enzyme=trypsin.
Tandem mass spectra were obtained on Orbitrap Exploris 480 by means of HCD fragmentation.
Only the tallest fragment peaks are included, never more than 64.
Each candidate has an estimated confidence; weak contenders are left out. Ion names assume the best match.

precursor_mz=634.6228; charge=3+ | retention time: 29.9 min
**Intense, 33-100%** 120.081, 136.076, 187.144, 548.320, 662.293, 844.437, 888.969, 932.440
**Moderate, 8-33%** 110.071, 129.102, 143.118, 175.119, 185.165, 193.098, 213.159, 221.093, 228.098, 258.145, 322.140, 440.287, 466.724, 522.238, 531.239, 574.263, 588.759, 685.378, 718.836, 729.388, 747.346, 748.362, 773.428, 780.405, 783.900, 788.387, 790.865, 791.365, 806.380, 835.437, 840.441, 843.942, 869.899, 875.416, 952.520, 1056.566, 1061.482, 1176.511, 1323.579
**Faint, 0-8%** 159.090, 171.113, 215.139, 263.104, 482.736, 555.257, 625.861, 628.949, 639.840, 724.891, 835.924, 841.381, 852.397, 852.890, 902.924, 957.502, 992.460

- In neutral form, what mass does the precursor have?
  Subtract 1.00728 from the m/z and multiply the result by 3: 1900.847 Da.

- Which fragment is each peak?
  175.119 y1; 548.320 y4; 685.378 y5; 788.387 y6; 875.416 y7; 932.440 y8; 466.724 y8²⁺; 1061.482 y9; 1176.511 y10; 588.759 y10²⁺; 1323.579 y11; 662.293 y11²⁺; 718.836 y12²⁺; 747.346 y13²⁺; 790.865 y14²⁺; 869.899 y16²⁺; 221.093 b2; 322.140 b3; 841.381 b8; 522.238 y9-H2O²⁺; 193.098 a2; 628.949 p-NH3³⁺; 143.118 int. GL-CO; 171.113 int. GL; 258.145 int. SGL; 263.104 int. FD; 110.071 imm. H; 120.081 imm. F; 136.076 imm. Y; 791.365 y14²⁺ isotope

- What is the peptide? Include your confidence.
  YGTSGLFDEGSCHPYLR (confidence 99%)

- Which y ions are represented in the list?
  y1, y4, y5, y6, y7, y8, y9, y10, y11, y12, y13, y14 and y16.

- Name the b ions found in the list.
  b2, b3 and b8.